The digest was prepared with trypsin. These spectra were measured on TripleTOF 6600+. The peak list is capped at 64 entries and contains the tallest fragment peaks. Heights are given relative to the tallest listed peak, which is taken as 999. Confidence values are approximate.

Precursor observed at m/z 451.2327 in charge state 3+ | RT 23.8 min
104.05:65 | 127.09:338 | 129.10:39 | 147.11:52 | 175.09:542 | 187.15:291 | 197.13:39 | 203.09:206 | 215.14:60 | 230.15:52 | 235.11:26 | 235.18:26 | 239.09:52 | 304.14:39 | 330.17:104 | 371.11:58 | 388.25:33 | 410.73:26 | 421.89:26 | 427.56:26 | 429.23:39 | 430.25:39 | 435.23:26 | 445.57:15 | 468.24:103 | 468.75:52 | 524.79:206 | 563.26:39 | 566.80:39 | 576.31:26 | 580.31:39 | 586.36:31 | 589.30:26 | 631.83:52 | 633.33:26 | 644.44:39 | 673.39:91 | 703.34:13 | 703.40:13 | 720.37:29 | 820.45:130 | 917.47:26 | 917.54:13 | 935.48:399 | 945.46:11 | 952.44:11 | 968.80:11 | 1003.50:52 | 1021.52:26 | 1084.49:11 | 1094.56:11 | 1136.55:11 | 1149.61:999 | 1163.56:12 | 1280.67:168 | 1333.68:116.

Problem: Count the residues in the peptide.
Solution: 11 residues long.

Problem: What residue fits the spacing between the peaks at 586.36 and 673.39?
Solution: The gap is 87.03, which matches serine (S), residue mass 87.03.

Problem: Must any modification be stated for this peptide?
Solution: No, there is none to report.

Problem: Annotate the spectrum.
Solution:
ion	m/z
y1 +K	147.11
y3 +PW	430.25
y4 +R	586.36
y5 +S	673.39
y6 +F	820.45
y6(2+)	410.73
y7 +D	935.48
y7(2+)	468.24
y8(2+) +L	524.79
y9 +T	1149.61
y10 +M	1280.67
b2 +AM	203.09
b3 +T	304.14
y7-H2O	917.47
y9-NH3(2+)	566.80
y10-H2O(2+)	631.83
a2	175.09
precursor-NH3(3+)	445.57
internal TL-CO	187.15
internal TL	215.14
imm(M)	104.05

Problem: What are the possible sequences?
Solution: AMTLDFSRPWK - 99%

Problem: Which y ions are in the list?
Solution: y1, y3, y4, y5, y6, y7, y8, y9 and y10.

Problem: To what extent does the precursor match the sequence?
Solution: Expected m/z 451.2324; deviation +0.6 ppm.

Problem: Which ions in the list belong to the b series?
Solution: b2 and b3.